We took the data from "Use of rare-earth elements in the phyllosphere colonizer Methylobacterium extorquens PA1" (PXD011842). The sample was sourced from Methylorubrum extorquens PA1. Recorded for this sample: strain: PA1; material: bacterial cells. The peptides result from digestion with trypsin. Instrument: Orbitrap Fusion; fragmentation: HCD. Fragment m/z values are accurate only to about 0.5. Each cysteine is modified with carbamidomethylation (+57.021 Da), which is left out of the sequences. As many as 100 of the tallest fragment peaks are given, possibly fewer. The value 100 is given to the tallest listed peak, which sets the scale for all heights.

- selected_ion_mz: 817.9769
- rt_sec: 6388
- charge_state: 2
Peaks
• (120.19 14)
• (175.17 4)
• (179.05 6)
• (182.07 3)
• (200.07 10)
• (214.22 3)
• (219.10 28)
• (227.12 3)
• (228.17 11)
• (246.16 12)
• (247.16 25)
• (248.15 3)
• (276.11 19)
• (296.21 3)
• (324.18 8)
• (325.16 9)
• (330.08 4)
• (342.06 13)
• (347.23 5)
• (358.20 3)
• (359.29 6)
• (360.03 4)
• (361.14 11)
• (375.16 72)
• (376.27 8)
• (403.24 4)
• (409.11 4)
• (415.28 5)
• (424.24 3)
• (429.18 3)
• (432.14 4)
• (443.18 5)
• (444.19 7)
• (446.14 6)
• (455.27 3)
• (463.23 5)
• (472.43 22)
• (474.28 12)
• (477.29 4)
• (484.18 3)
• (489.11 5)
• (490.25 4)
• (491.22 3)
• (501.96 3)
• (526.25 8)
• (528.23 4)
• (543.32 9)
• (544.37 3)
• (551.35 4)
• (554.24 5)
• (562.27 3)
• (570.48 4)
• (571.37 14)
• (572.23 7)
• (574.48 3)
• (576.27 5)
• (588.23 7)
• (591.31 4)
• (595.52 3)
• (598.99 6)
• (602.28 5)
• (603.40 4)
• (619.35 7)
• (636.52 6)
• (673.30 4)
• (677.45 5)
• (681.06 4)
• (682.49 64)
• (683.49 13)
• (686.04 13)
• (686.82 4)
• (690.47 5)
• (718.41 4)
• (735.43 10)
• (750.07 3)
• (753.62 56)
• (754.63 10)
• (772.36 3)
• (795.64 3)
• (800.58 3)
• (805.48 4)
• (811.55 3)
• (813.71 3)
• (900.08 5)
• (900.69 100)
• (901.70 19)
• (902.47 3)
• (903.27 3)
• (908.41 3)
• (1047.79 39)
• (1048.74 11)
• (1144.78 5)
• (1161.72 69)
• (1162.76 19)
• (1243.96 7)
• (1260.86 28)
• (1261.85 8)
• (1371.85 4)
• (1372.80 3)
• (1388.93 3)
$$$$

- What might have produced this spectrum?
  VFQVNFFAPILLAR
Confidence: high

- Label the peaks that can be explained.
  900.69	y8
375.16	b3
1161.72	y10
682.49	y6
753.62	y7
1047.79	y9
219.10	a2
1260.86	y11
247.16	b2
472.43	y4
901.70	y8+i
1162.76	y10+i
120.19	Imm-F
571.37	b5-NH3
683.49	y6+i
474.28	b4
246.16	y2
1048.74	y9+i
228.17	y2-H2O
754.63	y7+i
735.43	b6
376.27	b3+i
1261.85	y11+i
588.23	b5
572.23	b5-NH3+i
359.29	y3
347.23	a3
1144.78	y10-NH3
718.41	b6-NH3
570.48	b5-H2O
175.17	y1
455.27	y4-NH3
1388.93	y12
358.20	b3-NH3